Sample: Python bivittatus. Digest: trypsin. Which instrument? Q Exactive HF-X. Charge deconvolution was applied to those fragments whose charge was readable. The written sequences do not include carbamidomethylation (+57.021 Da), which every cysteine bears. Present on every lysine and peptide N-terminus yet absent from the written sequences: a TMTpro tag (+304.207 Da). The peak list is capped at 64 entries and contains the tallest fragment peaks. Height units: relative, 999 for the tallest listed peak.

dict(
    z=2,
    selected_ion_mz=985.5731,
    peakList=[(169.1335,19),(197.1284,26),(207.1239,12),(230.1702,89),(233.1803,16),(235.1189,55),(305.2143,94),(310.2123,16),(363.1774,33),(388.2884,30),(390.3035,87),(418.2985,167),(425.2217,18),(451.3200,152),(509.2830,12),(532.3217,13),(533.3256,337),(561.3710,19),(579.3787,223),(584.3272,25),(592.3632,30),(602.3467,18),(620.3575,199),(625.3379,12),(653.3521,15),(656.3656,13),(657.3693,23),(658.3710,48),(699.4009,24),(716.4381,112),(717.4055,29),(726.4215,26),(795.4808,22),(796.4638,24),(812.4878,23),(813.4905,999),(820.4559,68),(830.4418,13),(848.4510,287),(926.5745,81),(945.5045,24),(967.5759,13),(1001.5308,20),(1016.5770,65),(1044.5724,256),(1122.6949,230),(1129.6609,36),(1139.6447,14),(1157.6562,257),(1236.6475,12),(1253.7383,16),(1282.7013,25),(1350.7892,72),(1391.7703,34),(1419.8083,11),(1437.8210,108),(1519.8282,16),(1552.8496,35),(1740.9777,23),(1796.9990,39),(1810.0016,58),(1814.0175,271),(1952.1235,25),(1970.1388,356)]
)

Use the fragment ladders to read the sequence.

The precursor has m/z 985.5731 and charge 2+, which gives a neutral mass of 1969.132 Da.

y-ion ladder, read starting at the C-terminus, from H2O plus a proton (19.018):
y1 451.3200: +432.3022 = K(+304.21)
y2 579.3787: +128.0587 = Q
y3 716.4381: +137.0594 = H
y4 813.4905: +97.0524 = P
y5 926.5745: +113.0840 = L/I
y7 1122.6949: +196.1204 = a mass that would fit P + V
y8 1253.7383: +131.0434 = M
y9 1350.7892: +97.0509 = P
y10 1437.8210: +87.0318 = S
y11 1552.8496: +115.0286 = D
Subtract the last y ion from the whole peptide (MH+): 417.29 = L/I with the terminal +304.21

b series, read from the N-terminus, beginning at a proton (1.007):
b1 418.2985: +417.2912 = L/I with the terminal +304.21
b2 533.3256: +115.0271 = D
b3 620.3575: +87.0319 = S
b4 717.4055: +97.0480 = P
b5 848.4510: +131.0455 = M
b6 945.5045: +97.0535 = P
b7 1044.5724: +99.0679 = V
b8 1157.6562: +113.0838 = L/I
b10 1391.7703: +234.1141 = a mass that would fit A + Y, or F + S, or H + P
b11 1519.8282: +128.0579 = Q
End of the b ladder to MH+ - H2O: 432.30 = K(+304.21)

Calculated mass 1969.132 Da; matched peptide IDSPMPVIPHQK. The mass differences alone cannot distinguish L from I.

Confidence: very strong
Annotated peaks:
169.1335  PV-CO internal
197.1284  PV internal
207.1239  PH-CO internal
235.1189  PH internal
305.2143  intact tag
310.2123  PVI internal
363.1774  PHQ internal
390.3035  a1
418.2985  b1
425.2217  PMPV internal
451.3200  y1
533.3256  b2
561.3710  y2-H2O
579.3787  y2
592.3632  a3
602.3467  b3-H2O
620.3575  b3
699.4009  b4-H2O
716.4381  y3
717.4055  b4
795.4808  y4-H2O
796.4638  y4-NH3
813.4905  y4
820.4559  a5
830.4418  b5-H2O
848.4510  b5
926.5745  y5
945.5045  b6
1016.5770  a7
1044.5724  b7
1122.6949  y7
1129.6609  a8
1139.6447  b8-H2O
1157.6562  b8
1253.7383  y8
1350.7892  y9
1391.7703  b10
1419.8083  y10-H2O
1437.8210  y10
1519.8282  b11
1552.8496  y11
1970.1388  precursor